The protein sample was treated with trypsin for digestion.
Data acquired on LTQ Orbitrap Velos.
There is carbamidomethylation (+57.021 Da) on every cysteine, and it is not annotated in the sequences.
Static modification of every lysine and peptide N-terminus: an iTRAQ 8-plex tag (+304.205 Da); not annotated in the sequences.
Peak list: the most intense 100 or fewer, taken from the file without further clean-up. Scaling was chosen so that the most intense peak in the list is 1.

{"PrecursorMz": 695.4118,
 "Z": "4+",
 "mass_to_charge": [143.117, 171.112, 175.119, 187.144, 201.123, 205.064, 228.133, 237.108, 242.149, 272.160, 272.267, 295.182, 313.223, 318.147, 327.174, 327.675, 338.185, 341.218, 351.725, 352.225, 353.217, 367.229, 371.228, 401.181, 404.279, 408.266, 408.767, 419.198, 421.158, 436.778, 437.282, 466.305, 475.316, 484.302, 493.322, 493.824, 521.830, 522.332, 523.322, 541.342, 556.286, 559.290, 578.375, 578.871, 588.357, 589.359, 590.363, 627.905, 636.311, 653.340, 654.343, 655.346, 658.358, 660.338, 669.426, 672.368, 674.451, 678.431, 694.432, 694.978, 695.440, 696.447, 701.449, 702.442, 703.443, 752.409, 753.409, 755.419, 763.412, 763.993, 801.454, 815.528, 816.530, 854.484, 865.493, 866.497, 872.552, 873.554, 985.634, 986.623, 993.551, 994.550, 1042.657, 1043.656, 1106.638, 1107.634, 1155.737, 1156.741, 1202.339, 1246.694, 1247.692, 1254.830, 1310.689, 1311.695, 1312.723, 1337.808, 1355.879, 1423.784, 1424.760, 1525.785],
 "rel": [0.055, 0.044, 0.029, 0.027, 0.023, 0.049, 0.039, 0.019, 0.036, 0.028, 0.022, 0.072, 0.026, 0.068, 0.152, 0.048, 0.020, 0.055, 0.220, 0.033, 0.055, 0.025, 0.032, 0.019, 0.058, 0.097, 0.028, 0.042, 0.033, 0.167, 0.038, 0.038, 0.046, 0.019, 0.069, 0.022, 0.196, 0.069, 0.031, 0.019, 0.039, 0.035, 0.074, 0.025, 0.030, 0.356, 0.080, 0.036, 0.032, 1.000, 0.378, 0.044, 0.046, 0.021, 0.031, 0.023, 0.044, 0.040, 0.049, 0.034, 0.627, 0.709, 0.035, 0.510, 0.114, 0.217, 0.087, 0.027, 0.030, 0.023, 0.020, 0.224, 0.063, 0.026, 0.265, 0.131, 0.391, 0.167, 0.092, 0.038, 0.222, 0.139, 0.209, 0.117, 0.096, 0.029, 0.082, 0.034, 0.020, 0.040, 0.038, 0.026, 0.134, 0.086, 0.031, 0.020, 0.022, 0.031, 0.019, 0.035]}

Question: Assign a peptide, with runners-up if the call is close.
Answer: VANLIGIGLVTIGM[Oxidation]IQLVPAFYR (prob. 99%)

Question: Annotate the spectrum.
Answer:
* 175.119 = y1 +R
* 338.185 = y2 +Y
* 556.286 = y4 +AF
* 653.340 = y5 +P
* 327.174 = y5 2+
* 752.409 = y6 +V
* 865.493 = y7 +L
* 993.551 = y8 +Q
* 1106.638 = y9 +I
* 1310.689 = y11 +GM[Oxidation]
* 1423.784 = y12 +I
* 404.279 = b1 +V
* 475.316 = b2 +A
* 589.359 = b3 +N
* 702.442 = b4 +L
* 815.528 = b5 +I
* 872.552 = b6 +G
* 985.634 = b7 +I
* 1042.657 = b8 +G
* 1155.737 = b9 +L
* 636.311 = y5-NH3
* 1246.694 = y11-CH4SO
* 674.451 = a4
* 143.117 = int. IG-CO
* 171.112 = int. IG
* 201.123 = int. VT
* 205.064 = int. GM[Oxidation]
* 228.133 = int. NL
* 242.149 = int. IQ
* 272.160 = int. TIG
* 318.147 = int. IGM[Oxidation]
* 341.218 = int. NLI
* 371.228 = int. GLVT
* 419.198 = int. TIGM[Oxidation]
* 327.675 = y5 2+ iso1
* 590.363 = b3 iso1
* 654.343 = y5 iso1
* 655.346 = y5 iso2
* 703.443 = b4 iso1
* 753.409 = y6 iso1
* 816.530 = b5 iso1
* 866.497 = y7 iso1
* 873.554 = b6 iso1
* 994.550 = y8 iso1
* 1043.656 = b8 iso1
* 1107.634 = y9 iso1
* 1156.741 = b9 iso1
* 1247.692 = y11-CH4SO iso1
* 1311.695 = y11 iso1